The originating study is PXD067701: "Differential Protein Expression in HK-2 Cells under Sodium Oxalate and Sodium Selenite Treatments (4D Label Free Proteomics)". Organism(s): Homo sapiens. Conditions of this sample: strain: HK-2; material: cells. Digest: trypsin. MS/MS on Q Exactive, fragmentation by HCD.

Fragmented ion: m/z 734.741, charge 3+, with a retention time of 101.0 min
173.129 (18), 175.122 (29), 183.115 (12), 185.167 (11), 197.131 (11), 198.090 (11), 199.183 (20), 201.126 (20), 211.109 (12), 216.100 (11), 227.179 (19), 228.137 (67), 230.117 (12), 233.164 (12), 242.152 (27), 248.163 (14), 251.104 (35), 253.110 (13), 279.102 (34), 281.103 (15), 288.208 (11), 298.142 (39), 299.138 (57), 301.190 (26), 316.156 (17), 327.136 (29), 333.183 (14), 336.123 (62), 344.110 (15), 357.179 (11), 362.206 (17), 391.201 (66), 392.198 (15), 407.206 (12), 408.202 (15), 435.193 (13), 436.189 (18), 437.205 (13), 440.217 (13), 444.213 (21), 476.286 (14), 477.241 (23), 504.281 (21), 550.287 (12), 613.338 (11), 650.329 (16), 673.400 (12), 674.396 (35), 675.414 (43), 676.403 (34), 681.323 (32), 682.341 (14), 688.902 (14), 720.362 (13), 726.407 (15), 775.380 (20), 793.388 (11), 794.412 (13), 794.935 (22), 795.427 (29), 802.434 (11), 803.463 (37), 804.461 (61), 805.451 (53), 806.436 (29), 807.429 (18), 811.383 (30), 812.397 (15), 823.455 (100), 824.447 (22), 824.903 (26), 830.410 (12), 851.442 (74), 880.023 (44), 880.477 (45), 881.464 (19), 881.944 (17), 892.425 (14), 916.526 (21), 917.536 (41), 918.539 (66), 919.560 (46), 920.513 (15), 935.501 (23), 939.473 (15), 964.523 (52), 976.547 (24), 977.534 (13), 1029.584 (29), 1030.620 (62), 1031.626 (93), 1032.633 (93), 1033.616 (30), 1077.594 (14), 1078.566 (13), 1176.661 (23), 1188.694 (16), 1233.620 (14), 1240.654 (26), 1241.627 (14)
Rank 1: DSLQLGPDSLTVHLIHEVTK [fairly confident, 85%]
Modifications: none
Calculated monoisotopic mass: 2201.1692 Da
Share of listed intensity explained: 14%
Bonds covered: 11 of 19
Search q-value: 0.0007
Protein: Neutral alpha-glucosidase AB (GANAB, Q14697)
Location: 65-84
Precursor neutral mass: 2201.201 Da
Peptide ends: one end was not made by the enzyme
Assignments: y2 = 248.163, b3-H2O = 298.142, b3 = 316.156, b4 = 444.213, y5 = 613.338, b13^2+ = 682.341, y12^2+ = 688.902, y6 = 726.407, y14^2+ = 794.935, b15^2+ = 795.427, y15^2+ = 823.455, y17-NH3^2+ = 935.501, y8 = 976.547, y10 = 1176.661